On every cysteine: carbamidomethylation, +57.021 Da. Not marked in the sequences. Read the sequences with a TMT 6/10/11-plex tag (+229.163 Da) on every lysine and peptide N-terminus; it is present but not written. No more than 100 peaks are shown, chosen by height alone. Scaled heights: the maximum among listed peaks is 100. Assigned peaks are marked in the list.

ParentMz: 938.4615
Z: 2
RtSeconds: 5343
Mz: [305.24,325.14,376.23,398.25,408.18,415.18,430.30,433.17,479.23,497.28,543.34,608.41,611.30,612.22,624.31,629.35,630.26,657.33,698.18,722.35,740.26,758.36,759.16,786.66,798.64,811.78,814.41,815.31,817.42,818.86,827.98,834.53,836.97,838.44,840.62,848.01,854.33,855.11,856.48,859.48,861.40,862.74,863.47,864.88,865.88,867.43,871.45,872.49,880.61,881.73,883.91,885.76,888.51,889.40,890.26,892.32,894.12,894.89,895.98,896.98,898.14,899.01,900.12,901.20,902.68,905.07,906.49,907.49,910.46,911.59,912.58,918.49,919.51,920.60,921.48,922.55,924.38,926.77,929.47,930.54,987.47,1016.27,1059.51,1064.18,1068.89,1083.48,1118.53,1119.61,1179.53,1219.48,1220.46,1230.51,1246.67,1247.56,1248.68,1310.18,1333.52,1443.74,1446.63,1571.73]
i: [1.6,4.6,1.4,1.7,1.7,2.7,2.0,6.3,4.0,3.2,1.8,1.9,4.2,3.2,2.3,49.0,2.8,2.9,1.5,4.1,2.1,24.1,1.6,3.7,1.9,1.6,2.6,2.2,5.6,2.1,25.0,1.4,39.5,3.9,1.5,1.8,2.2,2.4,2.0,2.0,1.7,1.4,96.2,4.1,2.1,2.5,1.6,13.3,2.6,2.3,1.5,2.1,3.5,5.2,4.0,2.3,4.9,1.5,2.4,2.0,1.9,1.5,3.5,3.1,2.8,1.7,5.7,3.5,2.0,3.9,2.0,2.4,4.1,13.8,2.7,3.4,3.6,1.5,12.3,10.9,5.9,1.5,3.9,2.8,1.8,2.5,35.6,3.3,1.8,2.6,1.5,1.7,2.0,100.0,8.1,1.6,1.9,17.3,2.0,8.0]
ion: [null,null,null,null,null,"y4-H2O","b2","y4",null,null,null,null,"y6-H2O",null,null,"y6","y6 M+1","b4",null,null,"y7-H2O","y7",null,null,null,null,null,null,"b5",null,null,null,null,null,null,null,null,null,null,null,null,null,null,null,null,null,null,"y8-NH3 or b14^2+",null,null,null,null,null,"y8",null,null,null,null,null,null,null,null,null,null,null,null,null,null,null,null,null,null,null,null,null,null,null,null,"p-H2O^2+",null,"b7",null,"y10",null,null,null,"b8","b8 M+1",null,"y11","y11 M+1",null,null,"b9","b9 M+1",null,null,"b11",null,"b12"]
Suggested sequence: AELNCLGMEPVQTAN
Confidence in the match: 0.99
Also possible: none close
Precursor mass error: +0.8 ppm | Protein: Chromodomain-helicase-DNA-binding protein 8 (CHD8, Q9HCK8) | Location: 2374-2388 | Residues the ladder does not order: A1-E2, L3-N4, L6-G7, P10-V11, T13-N15

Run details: Species of origin: Homo sapiens. The protease here was trypsin. For these measurements the instrument was Orbitrap Fusion Lumos and fragmentation was done by CID. Fragments were measured at unit resolution, so match them within 0.5 m/z.